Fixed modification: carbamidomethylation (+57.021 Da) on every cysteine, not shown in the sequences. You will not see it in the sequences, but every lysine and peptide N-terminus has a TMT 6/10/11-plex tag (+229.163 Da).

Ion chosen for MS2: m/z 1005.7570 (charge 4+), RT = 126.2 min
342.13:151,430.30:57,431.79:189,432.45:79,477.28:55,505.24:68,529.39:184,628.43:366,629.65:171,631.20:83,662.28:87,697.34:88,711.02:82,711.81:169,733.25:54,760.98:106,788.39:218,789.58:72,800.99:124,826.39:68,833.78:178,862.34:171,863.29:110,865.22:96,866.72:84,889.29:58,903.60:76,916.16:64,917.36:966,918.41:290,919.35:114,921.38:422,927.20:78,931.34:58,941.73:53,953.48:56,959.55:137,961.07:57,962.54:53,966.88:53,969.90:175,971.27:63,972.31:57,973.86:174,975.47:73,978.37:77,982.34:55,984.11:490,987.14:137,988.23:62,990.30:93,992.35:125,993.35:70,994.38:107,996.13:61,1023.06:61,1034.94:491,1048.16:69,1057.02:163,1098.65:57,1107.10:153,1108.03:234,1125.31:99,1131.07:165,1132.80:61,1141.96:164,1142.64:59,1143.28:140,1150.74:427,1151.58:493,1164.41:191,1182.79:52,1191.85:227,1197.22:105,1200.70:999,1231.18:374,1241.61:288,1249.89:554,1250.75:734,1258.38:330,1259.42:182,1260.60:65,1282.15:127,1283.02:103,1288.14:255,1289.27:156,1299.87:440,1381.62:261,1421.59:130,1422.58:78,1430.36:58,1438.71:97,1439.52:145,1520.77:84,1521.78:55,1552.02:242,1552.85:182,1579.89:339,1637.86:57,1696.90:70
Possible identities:
- VTVVCEPEDYVVVSTEMQSSESKDTSLETRR with an M+1 precursor (fairly confident, 90%)
Modifications: only the fixed ones | Formula: C163[13C]8H282N42[15N]2O62S2 | Source protein: Bifunctional purine biosynthesis protein ATIC (ATIC, P31939) | Residues: 142-172
Marked peaks:
- 430.30: b2
- 431.79: y7++
- 529.39: b3
- 628.43: b4
- 662.28: y15+++
- 788.39: b5
- 789.58: b5 13C
- 800.99: y19+++
- 833.78: y20+++
- 862.34: y7
- 863.29: y7 13C
- 917.36: b6
- 918.41: b6 13C
- 921.38: y22+++
- 959.55: y23+++ or y8-H2O
- 992.35: y15++
- 1034.94: y25+++
- 1057.02: y16++
- 1098.65: y17-H2O++
- 1108.03: y17++
- 1150.74: y18++
- 1164.41: y28+++
- 1197.22: y29+++
- 1200.70: y19++
- 1231.18: y30+++
- 1249.89: y20++
- 1258.38: b9
- 1259.42: b9 13C
- 1299.87: y21++ or b21++
- 1381.62: y22++
- 1421.59: b10 or y10
- 1438.71: y23++
- 1520.77: b11
- 1552.02: y25++
- 1637.86: y12

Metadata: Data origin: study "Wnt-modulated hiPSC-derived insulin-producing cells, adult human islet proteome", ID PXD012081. Derived from Homo sapiens. Recorded for this sample: run type: fraction series; material: hiPSC-derived pancreatic endocrine cells and adult pancreatic islets (mixed in TMT pool); extract: basic pH reversed-phase peptide fraction. The proteins had been digested by trypsin. MS instrument: Orbitrap Fusion | fragmentation: CID. Fragment masses are of low resolution, good to about 0.5 m/z.